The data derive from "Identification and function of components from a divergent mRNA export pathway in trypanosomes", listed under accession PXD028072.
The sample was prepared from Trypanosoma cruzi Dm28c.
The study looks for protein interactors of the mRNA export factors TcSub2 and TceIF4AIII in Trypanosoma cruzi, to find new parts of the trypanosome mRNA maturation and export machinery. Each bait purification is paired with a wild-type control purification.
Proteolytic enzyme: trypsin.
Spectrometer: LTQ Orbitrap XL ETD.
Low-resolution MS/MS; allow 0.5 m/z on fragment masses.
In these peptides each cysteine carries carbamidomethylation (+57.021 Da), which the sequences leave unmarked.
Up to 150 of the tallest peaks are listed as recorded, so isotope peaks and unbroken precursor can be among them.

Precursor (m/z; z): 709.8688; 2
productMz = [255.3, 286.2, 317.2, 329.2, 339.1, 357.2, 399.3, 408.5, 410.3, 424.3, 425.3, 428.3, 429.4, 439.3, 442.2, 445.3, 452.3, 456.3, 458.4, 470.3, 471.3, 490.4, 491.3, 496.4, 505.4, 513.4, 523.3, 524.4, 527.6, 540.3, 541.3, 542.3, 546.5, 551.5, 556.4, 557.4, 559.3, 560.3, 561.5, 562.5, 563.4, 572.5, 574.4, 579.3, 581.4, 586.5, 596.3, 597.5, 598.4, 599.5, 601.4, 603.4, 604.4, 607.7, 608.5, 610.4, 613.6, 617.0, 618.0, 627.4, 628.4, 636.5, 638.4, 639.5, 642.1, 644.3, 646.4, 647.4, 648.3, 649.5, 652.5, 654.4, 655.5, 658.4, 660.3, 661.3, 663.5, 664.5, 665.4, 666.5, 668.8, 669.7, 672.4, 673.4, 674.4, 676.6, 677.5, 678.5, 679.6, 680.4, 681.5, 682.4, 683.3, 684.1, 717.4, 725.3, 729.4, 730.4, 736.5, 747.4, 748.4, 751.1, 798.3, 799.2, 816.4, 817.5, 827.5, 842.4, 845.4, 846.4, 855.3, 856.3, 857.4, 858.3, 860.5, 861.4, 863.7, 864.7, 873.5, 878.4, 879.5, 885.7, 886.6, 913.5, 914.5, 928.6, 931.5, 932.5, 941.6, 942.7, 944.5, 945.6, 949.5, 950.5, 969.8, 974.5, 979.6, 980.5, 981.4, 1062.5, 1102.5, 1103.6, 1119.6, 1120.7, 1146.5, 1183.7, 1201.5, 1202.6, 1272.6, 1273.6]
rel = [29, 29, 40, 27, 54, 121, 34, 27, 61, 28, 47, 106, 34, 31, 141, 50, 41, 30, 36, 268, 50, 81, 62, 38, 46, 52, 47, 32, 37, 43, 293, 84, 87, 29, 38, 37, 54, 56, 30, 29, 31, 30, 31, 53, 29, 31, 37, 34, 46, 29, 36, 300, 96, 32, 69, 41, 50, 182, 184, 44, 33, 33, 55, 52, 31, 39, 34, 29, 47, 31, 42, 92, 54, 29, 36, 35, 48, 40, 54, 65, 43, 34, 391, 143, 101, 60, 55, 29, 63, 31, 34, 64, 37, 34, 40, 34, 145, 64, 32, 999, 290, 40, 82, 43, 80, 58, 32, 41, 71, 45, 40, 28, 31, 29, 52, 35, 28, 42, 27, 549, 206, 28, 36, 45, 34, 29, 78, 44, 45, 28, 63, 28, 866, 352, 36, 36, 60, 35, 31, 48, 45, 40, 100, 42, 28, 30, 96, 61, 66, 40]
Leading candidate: ADIGIAMGSGTQVAK [99%]
Modifications: none; Formula: C59H103N17O21S; Precursor error: -0.3 ppm; Intensity explained: 59%; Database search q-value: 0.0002; From protein: Calcium-transporting ATPase (TCDM_06126, V5BLM1); Protein's organism: Trypanosoma cruzi; Precursor neutral mass: 1417.723 Da
Fragment assignments:
| m/z | ion |
|---|---|
| 317.2 | y3 |
| 445.3 | y4 |
| 546.5 | y5 |
| 603.4 | y6 |
| 747.4 | y8 |
| 878.4 | y9 |
| 949.5 | y10 |
| 1119.6 | y12 |
| 617.0 | y13 2+ |
| 357.2 | b4 |
| 470.3 | b5 |
| 541.3 | b6 |
| 672.4 | b7 |
| 729.4 | b8 |
| 816.4 | b9 |
| 873.5 | b10 |
| 974.5 | b11 |
| 1102.5 | b12 |
| 1201.5 | b13 |
| 1272.6 | b14 |
| 428.3 | y4-NH3 |
| 860.5 | y9-H2O |
| 931.5 | y10-H2O |
| 452.3 | b5-H2O |
| 523.3 | b6-H2O |
| 654.4 | b7-H2O |
| 798.3 | b9-H2O |
| 329.2 | a4 |
| 442.2 | a5 |
| 429.4 | y4-NH3 isotope |
| 471.3 | b5 isotope |
| 542.3 | b6 isotope |
| 604.4 | y6 isotope |
| 748.4 | y8 isotope |
| 799.2 | b9-H2O isotope |
| 879.5 | y9 isotope |
| 950.5 | y10 isotope |
| 1103.6 | b12 isotope |
| 1120.7 | y12 isotope |
| 1202.6 | b13 isotope |
| 1273.6 | b14 isotope |